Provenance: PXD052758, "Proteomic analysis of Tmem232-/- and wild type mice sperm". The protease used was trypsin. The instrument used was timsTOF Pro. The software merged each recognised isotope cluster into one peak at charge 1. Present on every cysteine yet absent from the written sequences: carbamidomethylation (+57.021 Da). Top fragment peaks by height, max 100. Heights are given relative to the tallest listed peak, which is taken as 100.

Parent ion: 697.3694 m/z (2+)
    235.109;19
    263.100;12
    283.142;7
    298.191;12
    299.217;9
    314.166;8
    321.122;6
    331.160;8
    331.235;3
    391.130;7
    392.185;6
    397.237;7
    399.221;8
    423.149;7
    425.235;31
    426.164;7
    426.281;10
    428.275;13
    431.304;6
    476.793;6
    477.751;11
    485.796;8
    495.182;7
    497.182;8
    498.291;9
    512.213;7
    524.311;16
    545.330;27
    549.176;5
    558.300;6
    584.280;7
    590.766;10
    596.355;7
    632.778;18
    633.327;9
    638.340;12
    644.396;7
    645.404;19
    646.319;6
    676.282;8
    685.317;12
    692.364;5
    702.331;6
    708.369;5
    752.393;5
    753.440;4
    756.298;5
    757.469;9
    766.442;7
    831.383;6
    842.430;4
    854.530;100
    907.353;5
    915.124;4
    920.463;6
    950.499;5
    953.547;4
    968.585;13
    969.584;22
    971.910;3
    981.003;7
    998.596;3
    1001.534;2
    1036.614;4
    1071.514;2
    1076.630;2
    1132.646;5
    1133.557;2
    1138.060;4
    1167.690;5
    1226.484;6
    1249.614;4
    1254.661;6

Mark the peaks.
235.109 a2, 263.100 b2, 331.235 y3, 399.221 int(DVAL), 425.235 int(PLVD), 426.164 b3, 545.330 y5, 644.396 y6, 757.469 y7, 854.530 y8, 968.585 y9

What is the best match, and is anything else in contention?
DFYNPLVDVALK
Conf.: confident
Other contenders: none found

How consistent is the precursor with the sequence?
Since the calculated m/z is 697.3717, the error works out to -3.3 ppm.